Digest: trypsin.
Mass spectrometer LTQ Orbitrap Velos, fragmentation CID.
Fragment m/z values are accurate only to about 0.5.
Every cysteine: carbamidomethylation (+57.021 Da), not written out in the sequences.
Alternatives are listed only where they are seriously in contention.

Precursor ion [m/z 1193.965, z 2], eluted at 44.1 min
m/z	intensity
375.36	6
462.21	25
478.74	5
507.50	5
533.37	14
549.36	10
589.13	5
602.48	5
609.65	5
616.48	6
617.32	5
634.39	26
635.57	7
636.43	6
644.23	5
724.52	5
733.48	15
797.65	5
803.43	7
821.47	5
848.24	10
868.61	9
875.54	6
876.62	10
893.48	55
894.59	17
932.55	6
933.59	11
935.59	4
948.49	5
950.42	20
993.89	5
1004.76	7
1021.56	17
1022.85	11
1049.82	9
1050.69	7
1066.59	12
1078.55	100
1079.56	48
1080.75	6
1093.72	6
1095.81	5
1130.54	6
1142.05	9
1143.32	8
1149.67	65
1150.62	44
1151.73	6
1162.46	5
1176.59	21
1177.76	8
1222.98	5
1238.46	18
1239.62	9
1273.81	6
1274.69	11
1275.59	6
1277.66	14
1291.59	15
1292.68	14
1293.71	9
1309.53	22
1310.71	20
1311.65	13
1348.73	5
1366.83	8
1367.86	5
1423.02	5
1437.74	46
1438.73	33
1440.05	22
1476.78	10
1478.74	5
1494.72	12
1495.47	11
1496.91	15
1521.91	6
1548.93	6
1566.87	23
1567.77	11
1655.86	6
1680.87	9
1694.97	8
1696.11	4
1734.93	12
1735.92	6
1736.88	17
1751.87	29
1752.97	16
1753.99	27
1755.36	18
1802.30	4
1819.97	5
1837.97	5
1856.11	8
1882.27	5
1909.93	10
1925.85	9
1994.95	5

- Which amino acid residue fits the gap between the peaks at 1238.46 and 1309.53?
  The match is alanine (A): gap 71.07, residue mass 71.04.

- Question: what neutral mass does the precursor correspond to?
  From (m/z − 1.00728) × 2 we get 2385.915 Da.

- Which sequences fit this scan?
  1) SSDCGEGQECQAGQCVTASAER [near certain, 99%]

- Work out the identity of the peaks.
  1078.55 y10, 1149.67 y11, 893.48 y8, 1079.56 y10 isotope, 1437.74 y13, 1150.62 y11 isotope, 1438.73 y13 isotope, 1751.87 y16, 634.39 y6, 462.21 y4, 1566.87 y14, 1309.53 b12, 950.42 b9, 1310.71 b12 isotope, 1238.46 b11, 894.59 y8 isotope, 1021.56 y9, 1752.97 y16 isotope, 1291.59 b12-H2O, 733.48 y7, 533.37 y5, 1277.66 y12, 1292.68 b12-H2O isotope, 1494.72 b14, 1567.77 y14 isotope, 848.24 y15^2, 876.62 y16^2, 1239.62 b11 isotope, 1925.85 b18, 1049.82 y19^2, 1694.97 y15, 635.57 y6 isotope, 803.43 b8-H2O, 375.36 y3, 616.48 y6-H2O, 875.54 y8-H2O, 821.47 b8, 1994.95 b19-H2O, 1696.11 y15 isotope